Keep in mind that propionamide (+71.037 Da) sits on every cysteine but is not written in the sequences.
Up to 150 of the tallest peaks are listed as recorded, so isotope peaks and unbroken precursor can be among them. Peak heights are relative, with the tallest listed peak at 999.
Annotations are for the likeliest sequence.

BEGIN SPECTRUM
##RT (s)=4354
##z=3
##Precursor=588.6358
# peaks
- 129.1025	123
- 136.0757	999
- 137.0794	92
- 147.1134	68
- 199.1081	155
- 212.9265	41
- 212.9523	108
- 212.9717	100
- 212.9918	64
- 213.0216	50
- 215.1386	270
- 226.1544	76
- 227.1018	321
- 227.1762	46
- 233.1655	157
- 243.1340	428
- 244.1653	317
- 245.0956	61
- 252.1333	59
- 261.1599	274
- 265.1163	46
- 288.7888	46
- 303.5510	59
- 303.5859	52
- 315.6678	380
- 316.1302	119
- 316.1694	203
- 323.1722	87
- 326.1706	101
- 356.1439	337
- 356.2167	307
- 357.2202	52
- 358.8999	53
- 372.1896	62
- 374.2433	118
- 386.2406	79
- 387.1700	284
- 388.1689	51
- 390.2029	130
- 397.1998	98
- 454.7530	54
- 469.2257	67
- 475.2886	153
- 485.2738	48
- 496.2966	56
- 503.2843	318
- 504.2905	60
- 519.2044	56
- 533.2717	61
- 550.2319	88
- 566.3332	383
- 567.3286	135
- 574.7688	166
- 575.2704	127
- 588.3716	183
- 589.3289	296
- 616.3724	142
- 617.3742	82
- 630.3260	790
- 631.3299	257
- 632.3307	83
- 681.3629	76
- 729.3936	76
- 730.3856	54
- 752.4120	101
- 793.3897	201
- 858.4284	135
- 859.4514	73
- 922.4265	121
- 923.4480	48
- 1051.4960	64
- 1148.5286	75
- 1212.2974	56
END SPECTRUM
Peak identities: 147.1134 y1; 244.1653 y2; 386.2406 y4; 533.2717 y5; 630.3260 y6; 315.6678 y6++; 793.3897 y7; 397.1998 y7++; 922.4265 y8; 1148.5286 y10; 574.7688 y10++; 243.1340 b2; 356.2167 b3; 503.2843 b4; 616.3724 b5; 129.1025 y1-H2O; 226.1544 y2-H2O; 566.3332 y6-CH4SO; 729.3936 y7-CH4SO; 485.2738 b4-H2O; 215.1386 a2; 475.2886 a4; 588.3716 a5; 199.1081 internal PE-CO; 227.1018 internal PE; 233.1655 internal LF-CO; 245.0956 internal PM(ox); 261.1599 internal LF; 316.1302 internal PM(ox)A; 356.1439 internal PEE; 372.1896 internal ELF-H2O; 374.2433 internal LFL; 387.1700 internal PM(ox)AA; 390.2029 internal ELF; 469.2257 internal LPEE; 519.2044 internal PEEY; 136.0757 imm. Y; 137.0794 imm. Y 13C; 316.1694 y6++ 13C; 357.2202 b3 13C; 504.2905 b4 13C; 575.2704 y10++ 13C; 617.3742 b5 13C; 631.3299 y6 13C; 632.3307 y6 13C2
Possible sequences:
1. LELFLPEEYPM(ox)AAPK - 99%
Modified residues: oxidation on M11 | Chemical formula: C83H126N16O24S | Error: +0.2 ppm | Cleavages seen: 11 of 14 | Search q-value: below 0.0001 | Neutral mass: 1762.886 Da | Order not fixed by the main ion series: L1-E2, P6-E7

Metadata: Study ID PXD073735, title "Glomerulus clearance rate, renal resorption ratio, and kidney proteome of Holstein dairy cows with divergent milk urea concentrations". The sample comes from Bos taurus. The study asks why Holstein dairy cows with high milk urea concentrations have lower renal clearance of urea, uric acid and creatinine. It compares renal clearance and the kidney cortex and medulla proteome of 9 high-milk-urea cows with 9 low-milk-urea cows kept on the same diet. Sample conditions: strain: German Holstein; material: kidney cortex and medulla; medium: total mixed ration, 15% crude protein. Digestion of the proteins employed trypsin. Instrument = Q Exactive HF.